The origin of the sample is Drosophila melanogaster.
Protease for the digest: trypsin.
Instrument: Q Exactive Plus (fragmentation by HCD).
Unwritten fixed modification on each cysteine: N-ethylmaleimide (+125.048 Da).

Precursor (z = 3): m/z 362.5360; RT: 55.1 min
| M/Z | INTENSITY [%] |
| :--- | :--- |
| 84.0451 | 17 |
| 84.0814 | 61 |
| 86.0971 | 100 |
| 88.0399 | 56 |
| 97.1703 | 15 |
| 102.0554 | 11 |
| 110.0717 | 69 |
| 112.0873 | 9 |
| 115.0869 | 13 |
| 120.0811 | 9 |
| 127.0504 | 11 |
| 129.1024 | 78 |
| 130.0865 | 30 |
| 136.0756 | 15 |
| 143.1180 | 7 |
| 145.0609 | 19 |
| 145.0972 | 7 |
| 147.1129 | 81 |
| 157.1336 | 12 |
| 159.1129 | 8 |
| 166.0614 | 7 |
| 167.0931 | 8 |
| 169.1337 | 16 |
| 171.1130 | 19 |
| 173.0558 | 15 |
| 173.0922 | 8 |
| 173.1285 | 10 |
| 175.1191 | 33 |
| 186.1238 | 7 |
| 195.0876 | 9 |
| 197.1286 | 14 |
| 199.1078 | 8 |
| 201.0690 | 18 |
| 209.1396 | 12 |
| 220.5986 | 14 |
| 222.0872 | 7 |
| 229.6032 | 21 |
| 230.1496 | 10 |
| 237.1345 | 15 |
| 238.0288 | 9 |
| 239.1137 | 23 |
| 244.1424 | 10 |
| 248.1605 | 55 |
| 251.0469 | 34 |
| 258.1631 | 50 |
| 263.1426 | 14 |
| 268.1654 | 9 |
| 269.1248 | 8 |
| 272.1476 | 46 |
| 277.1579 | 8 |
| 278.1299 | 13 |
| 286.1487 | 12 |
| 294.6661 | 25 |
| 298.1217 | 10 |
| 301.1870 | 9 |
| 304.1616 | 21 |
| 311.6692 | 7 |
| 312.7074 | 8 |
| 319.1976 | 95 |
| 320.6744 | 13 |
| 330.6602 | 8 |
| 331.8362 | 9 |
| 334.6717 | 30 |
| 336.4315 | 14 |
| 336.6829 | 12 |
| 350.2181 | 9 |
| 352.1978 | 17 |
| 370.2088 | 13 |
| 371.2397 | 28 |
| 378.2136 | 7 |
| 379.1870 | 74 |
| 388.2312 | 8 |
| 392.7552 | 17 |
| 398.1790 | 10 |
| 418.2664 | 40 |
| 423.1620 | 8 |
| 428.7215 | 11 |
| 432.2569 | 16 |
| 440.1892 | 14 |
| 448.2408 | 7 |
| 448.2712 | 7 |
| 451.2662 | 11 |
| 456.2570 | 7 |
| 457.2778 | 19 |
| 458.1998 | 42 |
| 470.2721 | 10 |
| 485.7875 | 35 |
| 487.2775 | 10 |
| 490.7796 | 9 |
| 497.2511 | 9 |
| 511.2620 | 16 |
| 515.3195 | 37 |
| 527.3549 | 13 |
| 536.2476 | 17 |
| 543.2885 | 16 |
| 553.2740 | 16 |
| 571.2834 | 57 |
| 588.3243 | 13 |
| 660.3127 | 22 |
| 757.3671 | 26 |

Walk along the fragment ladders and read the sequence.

The precursor appears at m/z 362.5360 with charge 3+; its neutral mass is 1084.586 Da.

Take water plus a proton (19.018) as the start and read the y series from the C-terminus:
y1 147.1129: +128.0951 = K
y2 248.1605: +101.0476 = T
y3 319.1976: +71.0371 = A
y4 418.2664: +99.0688 = V
y5 515.3195: +97.0531 = P
From the final y ion to the whole peptide (MH+): 570.27 = an unassigned stretch

b ladder (N-terminus first), start = proton (1.007):
b2 173.0558: +172.0485 = maybe D + G; order not shown
b4 458.1998: +285.1440 = maybe E + R, or V + W; order not shown
b5 571.2834: +113.0836 = L/I

Combined: [gap 172.0485][gap 285.1440]LPVATK. These steps give only the mass of each gap. L = Leu or Ile.

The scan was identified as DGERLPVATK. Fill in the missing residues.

Gap 172.0485 -> DG (172.048)
Gap 285.1440 -> ER (285.144)
Total: 1084.588 Da calculated, 1084.586 Da from the precursor.

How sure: 99%
Fragment annotation: 84.05 [imm E-H2O], 84.08 [imm K-NH3], 86.10 [imm L/I], 88.04 [a1], 102.06 [imm E], 112.09 [imm R-NH3], 129.10 [y1-H2O], 130.09 [y1-NH3], 143.12 [internal VA-CO], 145.06 [a2], 145.10 [internal AT-CO], 147.11 [y1], 169.13 [internal PV-CO], 171.11 [internal VA], 173.06 [b2], 173.09 [internal AT], 197.13 [internal PV], 220.60 [b4-H2O^2], 229.60 [b4^2], 230.15 [y2-H2O], 248.16 [y2], 258.16 [y5^2], 268.17 [internal PVA], 286.15 [b5^2], 301.19 [y3-H2O], 319.20 [y3], 334.67 [b6^2], 392.76 [y7^2], 418.27 [y4], 440.19 [b4-H2O], 448.27 [y8-H2O^2], 456.26 [internal GERL], 457.28 [y8^2], 458.20 [b4], 485.79 [y9^2], 515.32 [y5], 543.29 [a5], 553.27 [b5-H2O], 571.28 [b5]
Further peaks fit a co-eluting peptide: THIVHVPCKER/4 at m/z 361.69, with 175.12 [y1], 239.11 [b2], 304.16 [y2], 352.20 [b3], 432.26 [y3], 451.27 [b4], 588.32 [b5], 660.31 [y4], 757.37 [y5]